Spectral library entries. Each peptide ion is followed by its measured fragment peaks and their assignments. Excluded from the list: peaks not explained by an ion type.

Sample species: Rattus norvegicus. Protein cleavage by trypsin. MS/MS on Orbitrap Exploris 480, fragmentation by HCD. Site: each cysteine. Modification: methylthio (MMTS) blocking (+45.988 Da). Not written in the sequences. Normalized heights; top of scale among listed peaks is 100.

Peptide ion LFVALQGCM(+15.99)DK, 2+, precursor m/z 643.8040
120.081  77 (immonium F)
129.102  22 (y1-18)
130.087  10 (y1-17)
147.113  23 (y1)
233.165  100 (a2)
261.160  84 (b2)
360.231  15 (b3)
615.189  23 (y5)
726.226  10 (y6-17)
743.244  16 (y6)
792.341  10 (y7-64)
856.323  21 (y7)
863.373  18 (y8-64)
927.375  38 (y8)
1026.439  29 (y9)
Estimated confidence: confident, 99%

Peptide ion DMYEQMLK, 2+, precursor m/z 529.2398
129.102  22 (y1-18)
130.086  13 (y1-17)
136.076  74 (immonium Y)
147.113  34 (y1)
219.080  100 (a2)
247.076  19 (b2)
260.197  14 (y2)
391.239  12 (y3)
421.175  24 (internal YEQ)
519.298  17 (y4)
648.338  34 (y5)
811.401  88 (y6)
Estimated confidence: confident, 99%

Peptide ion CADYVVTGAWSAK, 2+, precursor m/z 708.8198
129.102  41 (y1-18)
130.087  14 (y1-17)
136.076  41 (immonium Y)
147.112  30 (y1)
159.092  13 (immonium W)
193.046  21 (a2)
201.123  37 (y2-17)
221.041  24 (b2)
305.182  14 (y3)
336.068  75 (b3)
471.136  27 (a4)
499.132  20 (b4)
619.322  25 (y6)
720.370  55 (y7)
819.436  100 (y8)
918.504  45 (y9)
1081.567  12 (y10)
1196.598  15 (y11)
Estimated confidence: confident, 99%

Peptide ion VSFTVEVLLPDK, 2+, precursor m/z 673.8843
120.081  100 (immonium F)
129.102  17 (y1-18)
130.086  6 (y1-17)
147.113  12 (y1)
159.112  15 (a2)
169.097  5 (b2-18)
187.108  19 (b2)
199.182  5 (internal LL-28)
221.128  7 (internal FT-28)
227.176  6 (internal LL)
229.118  9 (internal VE)
249.124  8 (internal FT)
262.139  6 (y2)
316.164  13 (b3-18)
359.193  67 (y3)
417.214  16 (b4-18)
435.224  8 (b4)
472.277  29 (y4)
585.361  12 (y5)
615.348  6 (y11-18^2)
645.326  8 (b6-18)
684.423  11 (y6)
813.473  37 (y7)
912.541  30 (y8)
1160.659  18 (y10)
1247.693  16 (y11)
Estimated confidence: confident, 99%

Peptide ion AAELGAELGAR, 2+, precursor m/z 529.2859
115.087  23 (a2)
129.066  2 (internal GA)
143.082  47 (b2)
171.112  1 (internal LG)
173.092  2 (internal AE-28)
175.119  4 (y1)
201.087  7 (internal AE)
215.139  8 (internal EL-28)
225.123  3 (internal EL-18)
242.150  2 (internal LGA)
243.134  4 (internal EL)
244.129  3 (a3)
246.156  2 (y2)
258.109  2 (internal GAE)
272.124  39 (b3)
286.151  2 (y3-17)
303.177  11 (y3)
314.172  2 (internal AEL)
357.215  2 (a4)
371.192  2 (internal AELG)
385.207  2 (b4)
393.727  2 (y8^2)
416.261  14 (y4)
442.229  2 (b5)
520.277  1 (precursor-18^2)
527.291  1 (y5-18)
545.305  15 (y5)
616.341  15 (y6)
655.349  1 (y7-18)
673.363  100 (y7)
786.447  39 (y8)
897.477  4 (y9-18)
915.489  15 (y9)
986.531  1 (y10)
Estimated confidence: confident, 99%